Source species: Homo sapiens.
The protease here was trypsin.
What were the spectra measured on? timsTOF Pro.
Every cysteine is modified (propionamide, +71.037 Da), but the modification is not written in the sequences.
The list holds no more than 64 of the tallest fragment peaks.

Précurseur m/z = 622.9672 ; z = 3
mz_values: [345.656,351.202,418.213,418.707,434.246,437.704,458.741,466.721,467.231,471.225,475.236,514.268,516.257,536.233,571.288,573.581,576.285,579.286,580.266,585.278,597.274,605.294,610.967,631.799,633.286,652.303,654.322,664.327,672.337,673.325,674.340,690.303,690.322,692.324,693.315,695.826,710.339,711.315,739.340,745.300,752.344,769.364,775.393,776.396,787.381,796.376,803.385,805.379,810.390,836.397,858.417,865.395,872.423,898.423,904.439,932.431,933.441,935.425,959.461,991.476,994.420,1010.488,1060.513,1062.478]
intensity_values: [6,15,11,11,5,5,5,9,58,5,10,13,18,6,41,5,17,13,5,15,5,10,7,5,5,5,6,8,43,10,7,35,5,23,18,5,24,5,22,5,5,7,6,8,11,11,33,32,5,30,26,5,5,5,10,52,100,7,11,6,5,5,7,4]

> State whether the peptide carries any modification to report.
No modifications to list.

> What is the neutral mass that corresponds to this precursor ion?
Subtract 1.00728 from the m/z and multiply the result by 3: 1865.880 Da.

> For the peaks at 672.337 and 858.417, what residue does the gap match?
For a gap of 186.080, the match is tryptophan (W), with residue mass 186.079.

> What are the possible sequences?
  EKPPEEPTTWTGYFGK (confidence 99%)

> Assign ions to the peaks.
351.20,y3
514.27,y4
571.29,y5
672.34,y6
858.42,y7
959.46,y8
1060.51,y9
579.29,y10 2+
805.38,y14 2+
710.34,b6
654.32,y6-H2O
796.38,y14-H2O 2+
434.25,b4-H2O
692.32,b6-H2O
693.32,b6-NH3
991.48,b9-H2O

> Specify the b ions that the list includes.
b6.

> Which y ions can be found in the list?
y3, y4, y5, y6, y7, y8, y9, y10 and y14.

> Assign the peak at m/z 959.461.
That's y8 at m/z 959.461, in other words the last 8 residues (TWTGYFGK), charge 1+.

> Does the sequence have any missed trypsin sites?
The peptide contains none.